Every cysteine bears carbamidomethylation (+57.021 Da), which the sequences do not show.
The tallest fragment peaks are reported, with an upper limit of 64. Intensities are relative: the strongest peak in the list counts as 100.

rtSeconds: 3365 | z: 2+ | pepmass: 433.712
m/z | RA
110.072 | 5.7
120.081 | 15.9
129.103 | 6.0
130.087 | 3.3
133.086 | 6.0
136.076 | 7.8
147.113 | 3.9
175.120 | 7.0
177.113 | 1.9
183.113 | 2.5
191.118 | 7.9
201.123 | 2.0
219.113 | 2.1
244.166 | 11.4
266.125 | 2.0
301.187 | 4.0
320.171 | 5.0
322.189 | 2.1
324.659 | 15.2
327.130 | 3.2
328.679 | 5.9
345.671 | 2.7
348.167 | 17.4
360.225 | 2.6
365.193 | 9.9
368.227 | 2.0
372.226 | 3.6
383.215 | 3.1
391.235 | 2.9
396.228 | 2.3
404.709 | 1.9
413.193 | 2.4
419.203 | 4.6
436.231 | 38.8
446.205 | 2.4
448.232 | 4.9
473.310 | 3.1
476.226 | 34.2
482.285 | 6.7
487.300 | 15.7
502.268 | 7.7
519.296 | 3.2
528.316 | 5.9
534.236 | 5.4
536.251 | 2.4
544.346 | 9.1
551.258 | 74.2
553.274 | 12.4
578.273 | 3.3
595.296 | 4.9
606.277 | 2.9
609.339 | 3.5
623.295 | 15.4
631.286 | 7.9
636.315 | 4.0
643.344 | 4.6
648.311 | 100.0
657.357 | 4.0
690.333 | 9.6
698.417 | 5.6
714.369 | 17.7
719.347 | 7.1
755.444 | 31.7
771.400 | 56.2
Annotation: 175.120 y1 +R, 322.189 y2 +F, 436.231 y3 +N, 551.258 y4 +D, 648.311 y5 +P, 324.659 y5^2+, 719.347 y6 +A, 219.113 b2 +FA, 419.203 y3-NH3, 534.236 y4-NH3, 631.286 y5-NH3, 191.118 a2, 327.130 int PDN, 120.081 imm. F
Candidates:
#1 FAPDNFR: near certain
PTMs: none
Matched intensity: 43%
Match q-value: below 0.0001
From protein: Putative ubiquinol cytochrome c oxidoreductase (BN1205_011400, V4ZBR1)
Residues: 282-288

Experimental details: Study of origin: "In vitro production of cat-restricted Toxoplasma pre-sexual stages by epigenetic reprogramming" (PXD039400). The study covers Homo sapiens and Toxoplasma gondii RH. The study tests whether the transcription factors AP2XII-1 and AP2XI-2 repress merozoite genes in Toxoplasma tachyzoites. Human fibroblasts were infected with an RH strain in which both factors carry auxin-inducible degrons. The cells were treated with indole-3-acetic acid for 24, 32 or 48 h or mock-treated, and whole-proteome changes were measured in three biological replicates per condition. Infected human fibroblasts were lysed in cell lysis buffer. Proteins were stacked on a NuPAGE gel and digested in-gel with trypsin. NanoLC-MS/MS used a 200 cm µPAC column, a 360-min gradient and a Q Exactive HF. Conditions of this sample: strain: RH AP2XII-1 mAID / AP2XI-2 mAID; material: infected human foreskin fibroblast cells; genotype: AP2XII-1 and AP2XI-2 conditional double knockdown (auxin-inducible degron); treatment: indole-3-acetic acid (AP2 depletion); time: 48 h; medium: DMEM with 10% fetal bovine serum. The proteins underwent trypsin digestion. Instrument for these spectra: Q Exactive HF.